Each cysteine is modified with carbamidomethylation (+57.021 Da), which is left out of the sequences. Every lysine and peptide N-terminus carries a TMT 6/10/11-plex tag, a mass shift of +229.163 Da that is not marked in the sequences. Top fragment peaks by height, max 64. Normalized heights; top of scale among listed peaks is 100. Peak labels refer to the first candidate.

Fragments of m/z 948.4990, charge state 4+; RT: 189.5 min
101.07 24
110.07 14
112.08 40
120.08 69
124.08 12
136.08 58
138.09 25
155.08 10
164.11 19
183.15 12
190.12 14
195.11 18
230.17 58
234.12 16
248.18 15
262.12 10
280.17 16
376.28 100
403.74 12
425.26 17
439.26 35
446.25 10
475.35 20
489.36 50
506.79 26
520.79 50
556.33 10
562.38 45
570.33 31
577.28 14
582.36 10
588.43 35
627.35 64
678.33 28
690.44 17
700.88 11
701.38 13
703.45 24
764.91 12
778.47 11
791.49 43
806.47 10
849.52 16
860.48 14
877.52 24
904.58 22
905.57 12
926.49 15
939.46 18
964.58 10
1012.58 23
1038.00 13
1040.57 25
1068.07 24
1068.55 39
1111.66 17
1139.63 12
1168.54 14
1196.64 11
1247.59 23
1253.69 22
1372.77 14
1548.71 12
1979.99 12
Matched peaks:
  101.07 immonium Q
  120.08 immonium F
  136.08 immonium Y
  230.17 cleaved tag
  234.12 internal-NF-CO
  262.12 internal-NF
  376.28 y1
  403.74 b5++
  439.26 b6++
  489.36 y2
  520.79 b7++
  570.33 b8++
  588.43 y3
  627.35 b9++
  700.88 b10++
  701.38 b10++ iso1
  703.45 y4
  764.91 b11++
  806.47 b5
  849.52 a6
  860.48 b6-NH3
  877.52 b6
  926.49 y14++
  964.58 y6
  1012.58 a7
  1040.57 b7
  1068.07 y17++
  1139.63 b8
  1196.64 y8
  1253.69 b9
Top candidate: RSLGYAYVNFQQPADAERALDTMNFDVIK
Estimated confidence: 0.99
Monoisotopic mass: 3789.9554 Da | Precursor mass error: +3.0 ppm | Bond coverage: 15 of 28 | Organism: Mus musculus | Order not fixed by the main ion series: R1-Y5, P13-D15, A16-D21, T22-M23, N24-F25

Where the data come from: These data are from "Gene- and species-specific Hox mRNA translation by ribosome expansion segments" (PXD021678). Taxon: Mus musculus. Conditions of this sample: strain: C3H/10T1/2; material: cell lysate; extract: 4xS1m aptamer RNA pulldown, RNase A eluate. The peptides result from digestion with trypsin. Fragmentation was carried out by HCD, with LTQ Orbitrap Elite as the instrument.